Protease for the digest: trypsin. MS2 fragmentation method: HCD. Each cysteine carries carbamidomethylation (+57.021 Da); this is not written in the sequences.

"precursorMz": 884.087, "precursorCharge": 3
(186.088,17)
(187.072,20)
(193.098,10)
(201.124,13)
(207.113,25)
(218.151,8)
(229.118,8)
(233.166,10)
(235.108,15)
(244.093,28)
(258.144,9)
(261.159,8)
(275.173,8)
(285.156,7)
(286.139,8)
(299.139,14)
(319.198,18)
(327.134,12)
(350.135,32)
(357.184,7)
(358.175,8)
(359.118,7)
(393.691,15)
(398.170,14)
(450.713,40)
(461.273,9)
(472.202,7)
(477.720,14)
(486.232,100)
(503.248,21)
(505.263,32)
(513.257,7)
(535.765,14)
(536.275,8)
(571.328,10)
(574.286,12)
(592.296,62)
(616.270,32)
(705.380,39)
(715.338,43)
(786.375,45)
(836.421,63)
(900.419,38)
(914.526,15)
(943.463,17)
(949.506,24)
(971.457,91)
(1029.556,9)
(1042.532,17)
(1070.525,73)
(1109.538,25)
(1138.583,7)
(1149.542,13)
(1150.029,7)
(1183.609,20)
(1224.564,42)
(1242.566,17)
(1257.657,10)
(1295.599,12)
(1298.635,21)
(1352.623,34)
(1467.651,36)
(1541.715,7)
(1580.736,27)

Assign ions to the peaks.
218.15: y2
319.20: y3
505.26: y5
592.30: y6
705.38: y7
836.42: y8
949.51: y9
1109.54: y10
1224.56: y11
1295.60: y12
1352.62: y13
1467.65: y14
1580.74: y15
616.27: b6
715.34: b7
358.18: b7++
786.38: b8
393.69: b8++
900.42: b9
450.71: b9++
971.46: b10
486.23: b10++
1070.53: b11
535.77: b11++
1183.61: b12
1298.64: b13
1541.72: b16
201.12: y2-NH3
574.29: y6-H2O
477.72: b10-NH3++
943.46: a10
1042.53: a11
186.09: AN internal
187.07: EG internal
229.12: LD internal
244.09: DGA internal
258.14: LSG internal
285.16: VAN internal
286.14: DVA internal
359.12: DGAD internal

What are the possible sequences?
#1 RAEGSDVANAVLDGADCIMLSGETAK [very strong, 99%]

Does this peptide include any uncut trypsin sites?
After R1; 1 in total.

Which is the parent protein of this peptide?
Pyruvate kinase PKM (PKM, P14618), residues 342 to 367.

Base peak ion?
m/z 486.232 corresponds to b10++, i.e. the first 10 residues (RAEGSDVANA), charge 2+.